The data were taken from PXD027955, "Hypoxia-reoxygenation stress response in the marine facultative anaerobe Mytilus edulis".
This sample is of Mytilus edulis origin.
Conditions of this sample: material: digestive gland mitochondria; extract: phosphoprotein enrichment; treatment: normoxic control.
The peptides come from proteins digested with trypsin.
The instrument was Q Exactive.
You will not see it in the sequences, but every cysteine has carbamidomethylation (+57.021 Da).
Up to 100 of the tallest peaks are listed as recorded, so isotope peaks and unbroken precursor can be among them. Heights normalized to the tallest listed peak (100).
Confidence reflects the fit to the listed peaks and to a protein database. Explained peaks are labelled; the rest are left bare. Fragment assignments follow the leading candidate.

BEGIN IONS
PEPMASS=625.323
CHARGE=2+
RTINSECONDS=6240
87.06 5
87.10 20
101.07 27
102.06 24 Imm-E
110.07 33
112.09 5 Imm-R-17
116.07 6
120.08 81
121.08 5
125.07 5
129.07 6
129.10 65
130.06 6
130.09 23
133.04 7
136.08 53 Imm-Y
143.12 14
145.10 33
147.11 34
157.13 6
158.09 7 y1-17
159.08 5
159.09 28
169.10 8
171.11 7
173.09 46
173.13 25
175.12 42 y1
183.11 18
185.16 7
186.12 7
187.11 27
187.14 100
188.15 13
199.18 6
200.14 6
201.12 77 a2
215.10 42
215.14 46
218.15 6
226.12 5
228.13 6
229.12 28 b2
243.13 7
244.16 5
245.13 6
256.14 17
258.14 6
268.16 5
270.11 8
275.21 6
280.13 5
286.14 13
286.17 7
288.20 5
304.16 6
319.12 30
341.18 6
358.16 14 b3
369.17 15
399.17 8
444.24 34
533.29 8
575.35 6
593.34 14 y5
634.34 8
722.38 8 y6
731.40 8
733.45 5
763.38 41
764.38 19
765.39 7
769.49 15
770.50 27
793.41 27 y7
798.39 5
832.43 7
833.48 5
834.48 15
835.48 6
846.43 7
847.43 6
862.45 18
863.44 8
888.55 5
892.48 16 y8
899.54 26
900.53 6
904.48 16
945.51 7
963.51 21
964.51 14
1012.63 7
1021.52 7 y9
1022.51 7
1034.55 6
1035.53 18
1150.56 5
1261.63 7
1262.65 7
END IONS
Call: DLEVAEAIYAR
ID confidence: fairly high
Molecular formula: C55H88N14O19; Theoretical neutral mass: 1248.6350 Da; Explained intensity: 19%; Cleavages seen: 6 of 10; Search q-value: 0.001; Protein match: MYO1 (MEDL_47296, A0A8S3TTT4); Position in protein: 87-97; Taxon: Mytilus edulis; Precursor neutral mass: 1248.631 Da; Stretches of unproven order: D1-L2, A7-A10
Probable second peptide in the scan: VDATVETSLGEK (2+, m/z 624.82): y1 147.11, b2 215.10, b3 286.14, y5 533.29, y6 634.34, y7 763.38, y8 862.45